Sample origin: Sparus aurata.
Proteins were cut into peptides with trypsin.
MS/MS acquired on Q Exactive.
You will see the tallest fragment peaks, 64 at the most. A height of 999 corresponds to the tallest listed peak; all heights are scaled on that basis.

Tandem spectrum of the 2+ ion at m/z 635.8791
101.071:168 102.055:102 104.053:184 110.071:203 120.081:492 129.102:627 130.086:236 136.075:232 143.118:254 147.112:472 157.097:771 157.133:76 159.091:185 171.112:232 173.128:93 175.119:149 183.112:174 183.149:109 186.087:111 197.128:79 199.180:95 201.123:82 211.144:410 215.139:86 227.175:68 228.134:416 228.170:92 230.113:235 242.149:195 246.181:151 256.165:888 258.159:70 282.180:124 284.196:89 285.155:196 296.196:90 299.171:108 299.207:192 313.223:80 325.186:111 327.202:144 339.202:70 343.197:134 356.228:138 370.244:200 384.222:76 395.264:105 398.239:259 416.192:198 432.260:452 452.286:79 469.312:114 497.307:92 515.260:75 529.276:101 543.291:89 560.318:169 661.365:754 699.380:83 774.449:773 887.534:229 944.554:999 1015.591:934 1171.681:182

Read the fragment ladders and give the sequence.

The precursor at m/z 635.8791, charge 2+, has a neutral mass of 1269.744 Da.

The y series goes from the C-terminus, and its starting value is water plus a proton (19.018):
y1 147.112: +128.094 = K
y2 246.181: +99.069 = V
y3 432.260: +186.079 = W
y4 560.318: +128.058 = Q
y5 661.365: +101.047 = T
y6 774.449: +113.084 = L/I
y7 887.534: +113.085 = L/I
y8 944.554: +57.020 = G
y9 1015.591: +71.037 = A
y? 1171.681: +156.090 = a mass that would fit R, or G + V
How far from the last y ion to MH+? 99.07 = V

For the b series, read from the N-terminus and start from a proton (1.007):
b? 157.097: +156.090 = a mass that would fit R, or G + V
b? 256.165: +99.068 = V
b? 327.202: +71.037 = A
b? 384.222: +57.020 = G
b? 497.307: +113.085 = L/I

The complement of y 1171.681 lies 57.02 from b 157.097: G

The matched peptide reads VGVAGLITQWVK and has a calculated mass of 1269.745 Da. The mass differences alone cannot distinguish L from I.

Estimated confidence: secure
Assignments:
m/z 101.071: Q immonium
m/z 129.102: a2
m/z 130.086: y1-NH3
m/z 143.118: internal-VA-CO
m/z 147.112: y1
m/z 157.097: b2
m/z 159.091: W immonium
m/z 171.112: internal-VA
m/z 197.128: internal-IT-H2O
m/z 199.180: internal-LI-CO
m/z 215.139: internal-IT
m/z 227.175: internal-LI
m/z 228.134: internal-GVA
m/z 228.170: a3
m/z 230.113: internal-TQ
m/z 242.149: internal-AGL
m/z 246.181: y2
m/z 256.165: b3
m/z 284.196: internal-GLI
m/z 285.155: internal-GVAG
m/z 299.207: a4
m/z 325.186: internal-ITQ-H2O
m/z 327.202: b4
m/z 343.197: internal-ITQ
m/z 356.228: a5
m/z 384.222: b5
m/z 416.192: internal-TQW
m/z 432.260: y3
m/z 469.312: a6
m/z 497.307: b6
m/z 515.260: internal-TQWV
m/z 529.276: internal-ITQW
m/z 543.291: y4-NH3
m/z 560.318: y4
m/z 661.365: y5
m/z 774.449: y6
m/z 887.534: y7
m/z 944.554: y8
m/z 1015.591: y9
m/z 1171.681: y11